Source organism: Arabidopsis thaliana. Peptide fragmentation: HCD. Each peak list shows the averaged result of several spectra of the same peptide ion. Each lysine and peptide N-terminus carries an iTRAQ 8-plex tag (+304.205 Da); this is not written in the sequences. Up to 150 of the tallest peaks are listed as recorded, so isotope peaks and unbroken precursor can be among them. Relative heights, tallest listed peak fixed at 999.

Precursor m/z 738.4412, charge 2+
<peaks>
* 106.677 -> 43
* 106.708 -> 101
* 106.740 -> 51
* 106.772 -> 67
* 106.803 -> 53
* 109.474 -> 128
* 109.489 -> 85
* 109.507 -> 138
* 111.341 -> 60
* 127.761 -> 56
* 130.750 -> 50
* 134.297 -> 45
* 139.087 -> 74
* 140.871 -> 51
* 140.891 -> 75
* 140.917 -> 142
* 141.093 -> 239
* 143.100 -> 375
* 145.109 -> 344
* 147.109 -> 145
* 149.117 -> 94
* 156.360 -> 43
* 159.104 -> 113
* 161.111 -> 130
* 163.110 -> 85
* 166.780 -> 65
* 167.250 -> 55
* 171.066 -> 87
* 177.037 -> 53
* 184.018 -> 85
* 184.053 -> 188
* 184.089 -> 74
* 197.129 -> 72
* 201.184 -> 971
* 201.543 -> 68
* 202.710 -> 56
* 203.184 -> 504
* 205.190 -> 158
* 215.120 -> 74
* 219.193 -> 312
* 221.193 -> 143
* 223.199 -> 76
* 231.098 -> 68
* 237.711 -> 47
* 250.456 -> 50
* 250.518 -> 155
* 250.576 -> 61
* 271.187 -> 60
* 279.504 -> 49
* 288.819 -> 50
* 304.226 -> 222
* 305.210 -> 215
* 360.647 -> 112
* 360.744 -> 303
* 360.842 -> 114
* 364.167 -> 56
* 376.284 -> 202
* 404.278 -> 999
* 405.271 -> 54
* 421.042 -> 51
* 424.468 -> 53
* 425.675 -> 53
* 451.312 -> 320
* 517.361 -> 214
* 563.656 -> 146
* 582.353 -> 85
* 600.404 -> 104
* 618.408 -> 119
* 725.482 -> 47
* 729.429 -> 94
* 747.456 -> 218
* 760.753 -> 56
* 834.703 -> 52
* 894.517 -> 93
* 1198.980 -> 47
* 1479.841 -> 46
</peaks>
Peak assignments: 451.31 [y(1) +K], 582.35 [y(2) +M], 404.28 [b(1) +V], 517.36 [b(2) +L], 618.41 [b(3) +T], 747.46 [b(4) +E], 894.52 [b(5) +F], 376.28 [a(1)], 305.21 [whole tag]
Candidate: VLTEFMK (99%)
Molecular formula: C54[13C]14H114N14[15N]2O17S
Explained intensity: 24%
Protein match: Trigger factor-like protein TIG, Chloroplastic (TIG, Q8S9L5)
Stretches of unproven order: none